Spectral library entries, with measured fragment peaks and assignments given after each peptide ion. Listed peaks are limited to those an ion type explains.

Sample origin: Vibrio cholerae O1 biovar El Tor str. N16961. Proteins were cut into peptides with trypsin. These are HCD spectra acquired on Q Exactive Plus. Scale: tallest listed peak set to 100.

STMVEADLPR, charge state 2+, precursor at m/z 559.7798
(104.053,53.77) imm(M)
(161.092,14.11) a2
(171.076,8.90) b2-18
(175.118,25.98) y1
(189.086,20.10) b2
(255.144,13.16) y2-17
(272.171,18.55) y2
(302.116,36.53) b3-18
(320.126,12.70) b3
(368.227,34.40) y3-17
(385.254,41.32) y3
(500.282,13.98) y4
(571.318,44.07) y5
(682.350,8.19) y6-18
(700.359,100.00) y6
(799.427,71.43) y7
(930.468,36.30) y8
Reliability: confident

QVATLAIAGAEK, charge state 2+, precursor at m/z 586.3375
(101.071,41.41) a1
(102.055,24.38) imm(E)
(129.102,100.00) y1-18
(130.086,24.33) y1-17
(147.113,42.07) y1
(200.139,64.61) a2
(210.123,31.66) b2-18
(228.134,34.03) b2
(383.193,26.19) b4-17
(404.215,31.59) y4
(457.241,19.45) y5-18
(475.251,44.83) y5
(577.329,41.20) prec-18^2+
(588.334,33.92) y6
(659.374,62.04) y7
(772.457,35.55) y8
(873.499,30.22) y9
Reliability: confident

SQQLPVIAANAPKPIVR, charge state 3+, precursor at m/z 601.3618
(101.071,59.93) imm(Q)
(175.118,38.66) y1
(216.097,78.43) b2
(310.211,37.03) LPV internal
(327.129,24.63) b3-17
(344.155,67.72) b3
(381.247,20.04) PVIA internal
(484.321,18.19) y4
(518.813,22.28) y10^2+
(575.358,32.41) y11^2+
(673.416,100.00) y13^2+
(709.470,66.19) y6
(780.504,16.50) y7
(894.548,47.13) y8
(965.587,47.16) y9
(1036.623,68.62) y10
(1149.706,28.81) y11
(1345.820,22.28) y13
Reliability: confident

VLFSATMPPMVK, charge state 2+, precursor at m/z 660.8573
(120.081,47.23) imm(F)
(129.102,50.78) y1-18
(130.086,13.00) y1-17
(147.112,28.91) y1
(185.164,48.41) a2
(213.159,37.54) b2
(425.219,12.12) PPMV internal
(474.274,8.81) y4
(571.326,100.00) y5
(702.367,15.12) y6
(803.413,20.06) y7
(874.449,17.15) y8
(961.483,23.98) y9
(1108.545,24.74) y10
Reliability: confident

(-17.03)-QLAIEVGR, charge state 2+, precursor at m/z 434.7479
(112.086,2.87) imm(R-17)
(158.092,3.50) y1-17
(175.118,13.23) y1
(197.128,4.27) a2
(215.112,3.73) y2-17
(232.139,16.00) y2
(243.132,4.17) IE internal
(296.160,3.60) b3
(331.206,26.66) y3
(442.240,10.02) y4-18
(460.249,100.00) y4
(573.337,18.24) y5
(644.371,11.48) y6
Reliability: confident

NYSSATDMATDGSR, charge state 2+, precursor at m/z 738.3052
(136.075,37.82) imm(Y)
(175.118,12.60) y1
(217.080,3.05) TD internal
(250.117,100.00) a2
(261.085,12.41) b2-17
(278.112,47.92) b2
(319.171,37.43) y3
(347.133,9.81) b3-18
(348.115,5.15) b3-17
(365.143,11.16) b3
(434.199,4.00) y4
(505.202,2.98) b5-18
(535.243,12.70) y5
(606.281,21.36) y6
(852.348,29.44) y8
(935.387,3.51) y9-18
(953.395,50.29) y9
(1006.412,3.69) y10-18
(1024.432,30.15) y10
(1093.452,5.80) y11-18
(1111.462,44.97) y11
(1180.483,11.38) y12-18
(1198.495,88.92) y12
Reliability: confident